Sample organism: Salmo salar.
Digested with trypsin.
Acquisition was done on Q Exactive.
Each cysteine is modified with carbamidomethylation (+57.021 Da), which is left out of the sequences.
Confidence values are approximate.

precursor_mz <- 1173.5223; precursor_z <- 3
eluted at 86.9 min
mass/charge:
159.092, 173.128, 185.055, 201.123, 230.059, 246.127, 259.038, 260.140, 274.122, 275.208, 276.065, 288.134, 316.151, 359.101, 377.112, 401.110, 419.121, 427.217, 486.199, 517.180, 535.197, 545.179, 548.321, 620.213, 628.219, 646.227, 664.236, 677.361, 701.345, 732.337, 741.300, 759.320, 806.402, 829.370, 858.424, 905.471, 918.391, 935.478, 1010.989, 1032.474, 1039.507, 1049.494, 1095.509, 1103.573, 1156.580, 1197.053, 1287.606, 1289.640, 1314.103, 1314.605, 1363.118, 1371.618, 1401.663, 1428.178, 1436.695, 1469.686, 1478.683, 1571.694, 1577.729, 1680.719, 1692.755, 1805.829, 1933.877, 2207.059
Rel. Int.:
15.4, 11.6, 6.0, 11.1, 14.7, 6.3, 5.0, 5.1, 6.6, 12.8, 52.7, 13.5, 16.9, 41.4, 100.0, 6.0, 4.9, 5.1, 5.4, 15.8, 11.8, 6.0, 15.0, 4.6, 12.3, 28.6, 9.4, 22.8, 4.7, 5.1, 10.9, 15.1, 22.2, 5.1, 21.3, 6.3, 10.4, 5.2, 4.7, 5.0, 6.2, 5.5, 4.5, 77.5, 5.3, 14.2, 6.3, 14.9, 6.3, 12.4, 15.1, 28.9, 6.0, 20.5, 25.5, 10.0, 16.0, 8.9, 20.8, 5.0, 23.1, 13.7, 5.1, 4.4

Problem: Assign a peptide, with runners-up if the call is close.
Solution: CDTWTIN[Deamidated]SFADGESKIDCQDAPTVEECIKK (95%)

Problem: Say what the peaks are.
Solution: imm. W (159.092) | internal TV-CO (173.128) | internal TV (201.123) | internal CI-CO (246.127) | internal TW-CO (260.140) | internal CI (274.122) | y2 (275.208) | b2 (276.065) | internal TW (288.134) | internal IN[Deamidated]S (316.151) | b3-H2O (359.101) | b3 (377.112) | internal EEC-H2O (401.110) | internal EEC (419.121) | internal PTVE (427.217) | b4-H2O (545.179) | y4 (548.321) | b5-H2O (646.227) | b5 (664.236) | y5 (677.361) | b6-H2O (759.320) | y6 (806.402) | y7 (905.471) | y17^2 (1010.989) | y19-NH3^2 (1095.509) | y9 (1103.573) | y21^2 (1197.053) | y11 (1289.640) | y23^2 (1314.103) | y23^2 isotope (1314.605) | y24-NH3^2 (1363.118) | y24^2 (1371.618) | y25^2 (1428.178) | y26-H2O^2 (1469.686) | y26^2 (1478.683) | y13 (1577.729) | y14 (1692.755) | y15 (1805.829) | y19 (2207.059)